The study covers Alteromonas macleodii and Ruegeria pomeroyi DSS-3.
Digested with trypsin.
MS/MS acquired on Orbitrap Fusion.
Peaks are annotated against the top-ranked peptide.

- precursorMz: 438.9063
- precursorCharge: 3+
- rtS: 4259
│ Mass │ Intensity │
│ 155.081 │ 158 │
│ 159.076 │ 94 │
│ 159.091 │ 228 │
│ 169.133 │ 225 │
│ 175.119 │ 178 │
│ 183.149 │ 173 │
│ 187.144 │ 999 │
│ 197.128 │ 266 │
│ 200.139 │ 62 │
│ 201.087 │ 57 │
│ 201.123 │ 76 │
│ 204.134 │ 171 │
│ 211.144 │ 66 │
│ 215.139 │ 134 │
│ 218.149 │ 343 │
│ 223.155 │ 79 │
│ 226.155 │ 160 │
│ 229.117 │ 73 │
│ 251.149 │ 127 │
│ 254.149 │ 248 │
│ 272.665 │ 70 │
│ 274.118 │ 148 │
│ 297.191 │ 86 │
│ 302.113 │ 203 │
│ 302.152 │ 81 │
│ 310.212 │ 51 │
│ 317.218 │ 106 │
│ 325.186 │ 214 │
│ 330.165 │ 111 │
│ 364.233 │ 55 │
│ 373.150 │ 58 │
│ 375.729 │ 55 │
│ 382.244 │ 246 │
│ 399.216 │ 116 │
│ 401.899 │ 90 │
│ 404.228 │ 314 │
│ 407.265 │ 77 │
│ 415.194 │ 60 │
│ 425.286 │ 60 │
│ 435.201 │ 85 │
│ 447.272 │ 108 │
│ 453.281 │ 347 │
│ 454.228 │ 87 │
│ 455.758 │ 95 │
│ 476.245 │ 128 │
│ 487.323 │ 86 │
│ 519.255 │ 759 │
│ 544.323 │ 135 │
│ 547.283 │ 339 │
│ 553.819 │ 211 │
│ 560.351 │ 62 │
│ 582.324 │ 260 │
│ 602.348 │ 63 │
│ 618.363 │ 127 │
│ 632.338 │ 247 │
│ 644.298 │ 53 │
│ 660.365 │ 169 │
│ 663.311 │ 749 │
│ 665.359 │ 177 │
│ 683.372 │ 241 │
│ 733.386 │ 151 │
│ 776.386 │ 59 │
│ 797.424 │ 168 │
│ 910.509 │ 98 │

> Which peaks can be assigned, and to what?
218.149 [y(2) +AK], 404.228 [y(3) +W], 519.255 [y(4) +D], 632.338 [y(5) +I], 733.386 [y(6) +T], 226.155 [b(2) +KP], 382.244 [b(4) +GV], 453.281 [b(5) +A], 582.324 [b(6) +E], 683.372 [b(7) +T], 200.139 [y(2)-H2O], 201.123 [y(2)-NH3], 364.233 [b(4)-H2O], 665.359 [b(7)-H2O], 425.286 [a(5)], 254.149 [internal-PGV], 325.186 [internal-PGVA], 330.165 [internal-TID], 373.150 [internal-DWA], 415.194 [internal-IDW], 454.228 [internal-PGVAE], 159.091 [Imm-W]

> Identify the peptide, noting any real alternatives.
KPGVAETIDWAK, 0.99
Probably co-isolated: LPPVIHIAGTNGK (3+), giving 204.134 [y(2)], 211.144 [b(2)], 407.265 [b(4)], 476.245 [y(5)], 547.283 [y(6)], 660.365 [y(7)], 797.424 [y(8)], 910.509 [y(9)]